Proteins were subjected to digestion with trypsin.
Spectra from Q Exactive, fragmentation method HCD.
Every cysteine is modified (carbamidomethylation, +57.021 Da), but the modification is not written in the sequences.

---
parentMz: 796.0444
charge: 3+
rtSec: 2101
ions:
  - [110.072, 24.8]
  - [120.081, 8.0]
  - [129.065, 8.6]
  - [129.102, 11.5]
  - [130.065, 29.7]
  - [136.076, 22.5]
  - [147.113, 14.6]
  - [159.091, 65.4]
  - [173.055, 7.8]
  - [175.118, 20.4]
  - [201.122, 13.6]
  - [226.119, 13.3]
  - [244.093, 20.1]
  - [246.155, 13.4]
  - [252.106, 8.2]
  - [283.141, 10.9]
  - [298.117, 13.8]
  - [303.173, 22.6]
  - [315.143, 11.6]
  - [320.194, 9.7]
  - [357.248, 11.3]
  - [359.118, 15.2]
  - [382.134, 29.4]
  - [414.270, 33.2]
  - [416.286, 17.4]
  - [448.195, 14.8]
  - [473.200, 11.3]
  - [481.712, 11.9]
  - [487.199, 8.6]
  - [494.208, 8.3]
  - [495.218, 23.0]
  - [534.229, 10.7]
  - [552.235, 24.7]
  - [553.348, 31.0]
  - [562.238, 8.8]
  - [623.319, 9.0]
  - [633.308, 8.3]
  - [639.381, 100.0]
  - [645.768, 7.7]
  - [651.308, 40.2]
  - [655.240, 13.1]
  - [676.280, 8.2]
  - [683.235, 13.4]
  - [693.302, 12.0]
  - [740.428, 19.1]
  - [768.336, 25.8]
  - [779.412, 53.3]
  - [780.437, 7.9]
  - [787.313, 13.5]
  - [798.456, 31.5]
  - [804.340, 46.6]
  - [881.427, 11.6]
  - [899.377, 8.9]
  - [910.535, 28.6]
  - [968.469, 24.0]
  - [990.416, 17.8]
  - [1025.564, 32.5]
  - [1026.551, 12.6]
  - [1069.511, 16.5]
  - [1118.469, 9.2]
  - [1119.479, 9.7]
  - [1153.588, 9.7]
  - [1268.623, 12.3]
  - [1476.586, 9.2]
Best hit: YFHNGGQWQDGADIGTPQGPIK (prob. 99%)
Elemental formula: C107H152N30O33; Share of listed intensity explained: 52%; Observed mass: 2385.111 Da; Order not fixed by the main ion series: Y1-H3, D10-G11, I14-G15, P17-Q18, P20-I21
Interpreted peaks: 147.113 y1, 357.248 y3, 414.270 y4, 639.381 y6, 320.194 y6(2+), 740.428 y7, 910.535 y9, 1025.564 y10, 448.195 b3, 562.238 b4, 676.280 b6, 804.340 b7, 990.416 b8, 1118.469 b9, 645.768 b11(2+), 1476.586 b13, 129.102 y1-H2O, 787.313 b7-NH3, 487.199 b8-NH3(2+), 283.141 a2, 129.065 int GA, 173.055 int DG, 226.119 int PQ, 244.093 int QD, 252.106 int HN, 315.143 int QW, 359.118 int DGAD, 110.072 immonium H, 120.081 immonium F, 136.076 immonium Y, 159.091 immonium W, 1119.479 b9 13C